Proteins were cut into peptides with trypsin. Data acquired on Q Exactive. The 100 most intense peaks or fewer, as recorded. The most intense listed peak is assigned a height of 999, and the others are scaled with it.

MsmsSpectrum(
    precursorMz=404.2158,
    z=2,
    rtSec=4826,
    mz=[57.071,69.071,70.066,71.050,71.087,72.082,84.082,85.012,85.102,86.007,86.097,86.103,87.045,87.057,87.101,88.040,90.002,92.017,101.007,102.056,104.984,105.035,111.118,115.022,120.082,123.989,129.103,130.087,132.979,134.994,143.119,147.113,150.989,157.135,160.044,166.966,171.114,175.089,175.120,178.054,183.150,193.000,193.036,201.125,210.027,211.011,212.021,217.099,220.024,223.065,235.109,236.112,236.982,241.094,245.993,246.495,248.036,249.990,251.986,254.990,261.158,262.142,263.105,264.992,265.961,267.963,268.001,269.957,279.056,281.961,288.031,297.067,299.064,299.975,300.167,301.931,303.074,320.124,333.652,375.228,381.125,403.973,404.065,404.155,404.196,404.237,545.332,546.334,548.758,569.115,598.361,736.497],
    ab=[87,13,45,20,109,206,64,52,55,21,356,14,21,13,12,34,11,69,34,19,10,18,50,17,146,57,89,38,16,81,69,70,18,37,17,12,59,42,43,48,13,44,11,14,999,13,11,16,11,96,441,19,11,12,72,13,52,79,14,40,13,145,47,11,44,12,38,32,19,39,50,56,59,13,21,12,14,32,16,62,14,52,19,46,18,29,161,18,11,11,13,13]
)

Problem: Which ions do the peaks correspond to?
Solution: 147.11 = y1 +K, 262.14 = y2 +D, 375.23 = y3 +I, 545.33 = y5 +GL, 263.11 = b2 +DF, 320.12 = b3 +G, 129.10 = y1-H2O, 130.09 = y1-NH3, 88.04 = a1, 235.11 = a2, 84.08 = imm. K-NH3, 86.10 = imm. L/I, 120.08 = imm. F, 236.11 = a2 13C, 546.33 = y5 13C

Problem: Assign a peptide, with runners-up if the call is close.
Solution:
1) DFGLIDK (confidence 95%)

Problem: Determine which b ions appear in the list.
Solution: b2 and b3.

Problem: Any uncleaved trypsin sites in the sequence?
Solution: Missed cleavages: none.